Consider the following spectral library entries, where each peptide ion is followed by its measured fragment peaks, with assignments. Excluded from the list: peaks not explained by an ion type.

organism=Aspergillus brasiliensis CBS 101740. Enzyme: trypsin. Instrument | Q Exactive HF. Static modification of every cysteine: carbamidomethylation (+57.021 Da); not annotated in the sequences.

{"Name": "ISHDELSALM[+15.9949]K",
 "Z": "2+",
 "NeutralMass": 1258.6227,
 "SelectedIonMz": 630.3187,
 "masses": [110.071, 129.102, 130.086, 147.112, 173.128, 201.123, 225.097, 230.148, 253.092, 276.137, 294.148, 320.170, 338.180, 340.121, 343.232, 407.231, 453.208, 478.267, 495.219, 498.262, 530.258, 541.775, 565.296, 573.777, 582.248, 598.317, 695.328, 743.428, 764.365, 807.421, 835.391, 853.398, 858.454, 922.462, 966.484, 1059.509],
 "heights": [93, 70, 25, 54, 26, 10, 40, 46, 32, 15, 61, 25, 12, 12, 10, 13, 14, 11, 9, 83, 100, 53, 14, 58, 27, 64, 15, 23, 11, 24, 23, 38, 63, 51, 19, 17],
 "ann": ["imm. H", "y1-18", "y1-17", "y1", "a2", "b2", "internal SH", "y2-64", "internal HD", "y2-18", "y2", "b3-18", "b3", "internal SHD", "y3-64", "y3", "b4", "y4", "internal HDEL", "y9-64^2+", "y9^2+", "y10-64^2+", "y5", "y10^2+", "b5", "parent-64^2+", "b6", "y7-64", "b7-18", "y7", "b8-18", "b8", "y8-64", "y8", "b9", "y9"]}
Reliability: 99%